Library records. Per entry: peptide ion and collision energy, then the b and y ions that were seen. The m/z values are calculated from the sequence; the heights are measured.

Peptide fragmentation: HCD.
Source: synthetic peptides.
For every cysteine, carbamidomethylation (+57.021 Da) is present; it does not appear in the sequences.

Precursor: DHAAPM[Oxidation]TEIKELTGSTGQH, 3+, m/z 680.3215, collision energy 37
156.0768/1.00 y1
198.0873/0.02 b4^2
253.0931/0.66 b2
284.1353/0.02 y2
320.1314/0.02 b6^2
324.1302/0.41 b3
341.1568/0.06 y3
395.1674/0.25 b4
442.2045/0.06 y4
529.2365/0.03 y5
586.2579/0.11 y6
687.3057/0.13 y7
774.3721/0.03 y14^2
800.3897/0.07 y8
822.8985/0.04 y15^2
869.3458/0.06 b8
929.4323/0.08 y9
1057.5272/0.06 y10
1170.6113/0.02 y11

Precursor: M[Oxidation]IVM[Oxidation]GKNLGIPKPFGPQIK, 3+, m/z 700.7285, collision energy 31
147.1128/0.57 y1
260.1969/0.14 y2
261.1267/0.36 b2
360.1952/0.22 b3
393.7291/0.07 y7^2
506.3029/0.26 y9^2
542.3297/0.12 y5
692.3470/0.30 b6
786.4509/1.00 y7
797.4774/0.15 y15^2
806.3899/0.15 b7
870.9951/0.14 y16^2
920.5293/0.09 y17^2
976.4954/0.21 b9
1011.5986/0.65 y9
1089.5795/0.13 b10
1181.7041/0.10 y11

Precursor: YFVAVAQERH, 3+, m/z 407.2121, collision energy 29
156.0768/0.40 y1
156.5926/0.01 y2^2
285.1432/0.08 y4^2
311.1390/0.30 b2
312.1779/0.14 y2
320.6617/0.31 y5^2
370.1959/0.32 y6^2
405.7145/0.32 y7^2
410.2074/0.06 b3
441.2205/0.22 y3
455.2487/0.19 y8^2
481.2445/0.03 b4
528.7829/0.04 y9^2
569.2791/0.39 y4
640.3162/1.00 y5
739.3846/0.37 y6
810.4217/0.38 y7
909.4901/0.01 y8

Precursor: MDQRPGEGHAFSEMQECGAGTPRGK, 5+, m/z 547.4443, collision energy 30
147.1128/0.12 y1
204.1343/0.05 y2
229.1477/0.05 y4^2
247.0747/0.08 b2
301.8203/0.03 y9^3
308.1823/0.08 y6^2
343.7008/0.04 y7^2
360.4944/0.02 b10^3
372.2116/0.27 y8^2
438.5279/0.03 b12^3
452.2269/0.46 y9^2
457.2881/0.46 y4
481.5421/0.07 b13^3
504.7194/0.13 b9^2
516.7482/0.32 y10^2
531.2344/0.11 b4
540.2380/0.26 b10^2
558.3358/0.12 y5
580.7775/0.11 y11^2
613.7722/0.17 b11^2
615.3573/0.65 y6
628.2872/0.07 b5
646.2977/0.07 y12^2
657.2882/0.16 b12^2
686.3944/0.22 y7
710.8190/0.05 y13^2
721.8095/1.00 b13^2
743.4158/0.50 y8
754.3350/0.08 y14^2
787.3298/0.30 b14^2
827.8693/0.05 y15^2
851.3590/0.14 b15^2
903.4465/0.15 y9
915.8803/0.04 b16^2
1032.4891/0.04 y10